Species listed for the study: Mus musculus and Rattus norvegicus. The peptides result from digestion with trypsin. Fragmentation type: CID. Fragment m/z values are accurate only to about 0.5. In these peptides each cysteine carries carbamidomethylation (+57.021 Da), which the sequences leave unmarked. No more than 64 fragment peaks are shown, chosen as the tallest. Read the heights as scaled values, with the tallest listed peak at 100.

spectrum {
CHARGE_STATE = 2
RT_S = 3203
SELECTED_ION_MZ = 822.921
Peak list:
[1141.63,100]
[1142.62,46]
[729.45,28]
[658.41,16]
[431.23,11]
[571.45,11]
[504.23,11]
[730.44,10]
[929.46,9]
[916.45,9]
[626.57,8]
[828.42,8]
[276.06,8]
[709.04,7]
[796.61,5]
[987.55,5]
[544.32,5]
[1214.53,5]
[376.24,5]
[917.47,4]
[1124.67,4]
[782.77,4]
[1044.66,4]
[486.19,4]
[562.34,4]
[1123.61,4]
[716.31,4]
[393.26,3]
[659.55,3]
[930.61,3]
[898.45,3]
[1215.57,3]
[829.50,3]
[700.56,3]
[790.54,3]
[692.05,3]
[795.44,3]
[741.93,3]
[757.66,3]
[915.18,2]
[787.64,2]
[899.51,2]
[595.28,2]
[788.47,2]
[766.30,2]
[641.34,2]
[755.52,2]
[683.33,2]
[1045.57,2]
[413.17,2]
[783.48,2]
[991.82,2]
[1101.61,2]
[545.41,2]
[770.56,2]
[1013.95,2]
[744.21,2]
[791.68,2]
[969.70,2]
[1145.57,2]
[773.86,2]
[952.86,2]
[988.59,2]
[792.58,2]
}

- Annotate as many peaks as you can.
  376.24 [b3] | 413.17 [y3-H2O] | 431.23 [y3] | 486.19 [b4-H2O] | 504.23 [b4] | 544.32 [y4] | 545.41 [y4 iso1] | 571.45 [y10++] | 626.57 [y11-H2O++] | 641.34 [y5-NH3] | 658.41 [y5] | 659.55 [y5 iso1] | 709.04 [y12++] | 716.31 [b6] | 729.45 [y6] | 730.44 [y6 iso1] | 828.42 [y7] | 829.50 [y7 iso1] | 898.45 [b8-H2O] | 916.45 [b8] | 917.47 [b8 iso1] | 929.46 [y8] | 930.61 [y8 iso1] | 987.55 [b9] | 988.59 [b9 iso1] | 1044.66 [y9] | 1045.57 [y9 iso1] | 1101.61 [b10] | 1123.61 [y10-H2O] | 1124.67 [y10-NH3] | 1141.63 [y10] | 1142.62 [y10 iso1] | 1214.53 [b11] | 1215.57 [b11 iso1]

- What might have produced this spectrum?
  LDFQPDTVANIQQR
Confidence: 99%
Next best: nothing close

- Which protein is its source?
  UPF0606 protein KIAA1549 (Kiaa1549, Q68FD9, Mus musculus), residues 1318 to 1331 (other genes whose proteins hold it: 3).

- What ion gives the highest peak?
  At m/z 1141.63: y10, corresponding to the last 10 residues (PDTVANIQQR), charge 1+.

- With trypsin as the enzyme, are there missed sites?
  Missed sites: 0.